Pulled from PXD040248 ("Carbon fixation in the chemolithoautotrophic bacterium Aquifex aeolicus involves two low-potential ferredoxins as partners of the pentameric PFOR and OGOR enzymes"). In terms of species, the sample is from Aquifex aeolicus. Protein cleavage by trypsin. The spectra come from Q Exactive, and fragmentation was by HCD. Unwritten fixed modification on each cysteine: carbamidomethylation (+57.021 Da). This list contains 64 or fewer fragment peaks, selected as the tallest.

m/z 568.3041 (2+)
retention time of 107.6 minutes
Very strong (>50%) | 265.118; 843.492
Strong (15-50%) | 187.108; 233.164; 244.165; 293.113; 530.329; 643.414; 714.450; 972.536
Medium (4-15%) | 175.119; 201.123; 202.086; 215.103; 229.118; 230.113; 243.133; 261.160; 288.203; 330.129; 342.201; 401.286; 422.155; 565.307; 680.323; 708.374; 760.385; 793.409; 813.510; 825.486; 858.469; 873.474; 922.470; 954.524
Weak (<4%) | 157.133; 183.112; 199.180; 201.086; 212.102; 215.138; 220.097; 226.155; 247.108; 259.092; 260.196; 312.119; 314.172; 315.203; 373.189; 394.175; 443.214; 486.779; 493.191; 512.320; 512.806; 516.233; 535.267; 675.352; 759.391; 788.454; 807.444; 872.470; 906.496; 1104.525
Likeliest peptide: YEEALEILR
Conf.: firm
Modified residues: none; Chemical formula: C51H82N12O17; Theoretical neutral mass: 1134.5921 Da; Precursor error: +1.4 ppm; Matched intensity: 61%; Cleavages seen: 8 of 8; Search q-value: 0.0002; Protein match: ATP synthase subunit alpha (atpA, O66907); Protein positions: 6-14; Observed mass: 1134.594 Da; Residues the ladder does not order: none
Fragment ions: 175.119 -> y_1 | 201.086 -> internal EA | 215.138 -> internal LE-28 | 243.133 -> internal LE | 259.092 -> internal EE | 265.118 -> a_2 | 288.203 -> y_2 | 293.113 -> b_2 | 312.119 -> internal EEA-18 | 314.172 -> internal EAL | 330.129 -> internal EEA | 401.286 -> y_3 | 422.155 -> b_3 | 443.214 -> internal EEAL | 493.191 -> b_4 | 512.320 -> y_4-18 | 530.329 -> y_4 | 643.414 -> y_5 | 714.450 -> y_6 | 825.486 -> y_7-18 | 843.492 -> y_7 | 954.524 -> y_8-18 | 972.536 -> y_8